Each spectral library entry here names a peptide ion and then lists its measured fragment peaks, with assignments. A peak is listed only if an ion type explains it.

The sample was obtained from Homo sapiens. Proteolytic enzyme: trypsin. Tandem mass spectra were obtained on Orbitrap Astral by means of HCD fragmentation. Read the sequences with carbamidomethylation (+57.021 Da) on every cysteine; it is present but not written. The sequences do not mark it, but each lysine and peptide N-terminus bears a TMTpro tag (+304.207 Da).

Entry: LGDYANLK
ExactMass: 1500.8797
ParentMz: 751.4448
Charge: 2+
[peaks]
    136.076 <0.347> = immonium Y
    305.214 <0.428> = cleaved tag
    390.307 <0.225> = a1
    418.300 <0.448> = b1
    451.321 <0.933> = y1
    475.323 <0.225> = b2
    564.406 <0.245> = y2
    590.345 <1.000> = b3
    678.445 <0.398> = y3
    749.490 <0.338> = y4
    753.408 <0.239> = b4
    824.450 <0.179> = b5
    895.514 <0.225> = y5-NH3
    938.487 <0.304> = b6
    1023.582 <0.182> = a7
    1051.573 <0.342> = b7
    1084.598 <0.230> = y7
Match confidence: confident, 99%

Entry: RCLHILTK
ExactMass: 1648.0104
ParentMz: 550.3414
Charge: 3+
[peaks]
    305.214 <0.131> = cleaved tag
    451.319 <1.000> = y1
    461.308 <0.062> = b1
    552.366 <0.955> = y2
    665.448 <0.253> = y3
    871.482 <0.523> = b4
    984.563 <0.091> = b5
Match confidence: fairly confident, 95%